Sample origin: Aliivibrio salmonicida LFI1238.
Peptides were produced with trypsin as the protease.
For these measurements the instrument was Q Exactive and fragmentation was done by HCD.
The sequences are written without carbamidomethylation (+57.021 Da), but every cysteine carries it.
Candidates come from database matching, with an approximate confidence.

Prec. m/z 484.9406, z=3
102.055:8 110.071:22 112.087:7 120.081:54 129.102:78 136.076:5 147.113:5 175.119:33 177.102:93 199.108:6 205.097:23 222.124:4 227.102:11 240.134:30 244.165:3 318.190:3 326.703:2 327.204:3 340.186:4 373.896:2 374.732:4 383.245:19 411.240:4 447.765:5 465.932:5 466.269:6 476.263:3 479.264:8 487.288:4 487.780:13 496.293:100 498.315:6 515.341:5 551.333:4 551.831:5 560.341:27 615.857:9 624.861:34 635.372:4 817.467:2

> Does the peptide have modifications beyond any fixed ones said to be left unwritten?
No reportable modification.

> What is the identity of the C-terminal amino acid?
Arginine, R.

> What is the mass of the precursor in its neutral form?
Subtract 1.00728 from the m/z and multiply the result by 3: 1451.800 Da.

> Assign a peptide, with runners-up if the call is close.
GFEKPEIHAIRR
Conf.: 0.99

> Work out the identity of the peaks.
mz,ion
102.055,imm. E
110.071,imm. H
112.087,imm. R-17
120.081,imm. F
175.119,y1
177.102,a2
199.108,internal PE-28
205.097,b2
227.102,internal PE
318.190,y5-17^2
326.703,y5^2
340.186,internal PEI
373.896,y9^3
374.732,y6-17^2
383.245,y6^2
447.765,y7^2
465.932,y11^3
466.269,y11^3 iso1
479.264,precursor-17^3
487.288,y8-18^2
487.780,y8-17^2
496.293,y8^2
498.315,y4-17
515.341,y4
551.333,y9-18^2
551.831,y9-17^2
560.341,y9^2
615.857,y10-18^2
624.861,y10^2
635.372,y5-17